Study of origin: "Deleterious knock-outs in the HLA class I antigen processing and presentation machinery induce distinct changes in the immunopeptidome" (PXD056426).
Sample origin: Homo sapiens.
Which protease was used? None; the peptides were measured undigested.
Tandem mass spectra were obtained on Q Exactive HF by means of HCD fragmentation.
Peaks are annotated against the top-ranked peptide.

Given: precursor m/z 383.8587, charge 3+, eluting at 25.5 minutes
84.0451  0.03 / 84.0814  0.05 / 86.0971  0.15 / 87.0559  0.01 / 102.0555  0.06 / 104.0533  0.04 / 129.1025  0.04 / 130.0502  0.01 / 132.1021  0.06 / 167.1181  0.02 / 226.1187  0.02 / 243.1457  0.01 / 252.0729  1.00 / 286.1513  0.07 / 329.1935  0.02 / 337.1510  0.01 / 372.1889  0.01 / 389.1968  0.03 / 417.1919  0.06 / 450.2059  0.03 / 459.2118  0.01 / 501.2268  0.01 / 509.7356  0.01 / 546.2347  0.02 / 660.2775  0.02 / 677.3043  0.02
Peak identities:
y1	132.10
b2	286.15
b3	417.19
b4	546.23
b5	660.28
b7 2+	459.21
b8 2+	509.74
b7-H2O 2+	450.21
b8-NH3 2+	501.23
a3	389.20
internal ENK	372.19
Imm-E-H2O	84.05
Imm-K-NH3	84.08
Imm-L/I	86.10
Imm-N	87.06
Imm-E	102.06
Imm-M	104.05
Top candidate: REMENKETL (99%)
PTMs: none
Molecular formula: C46H80N14O18S
Calculated monoisotopic mass: 1148.5496 Da
Error: +4.1 ppm
Explained intensity: 37%
Cleavages seen: 6 of 8
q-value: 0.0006
Protein's organism: Homo sapiens
Neutral mass: 1148.554 Da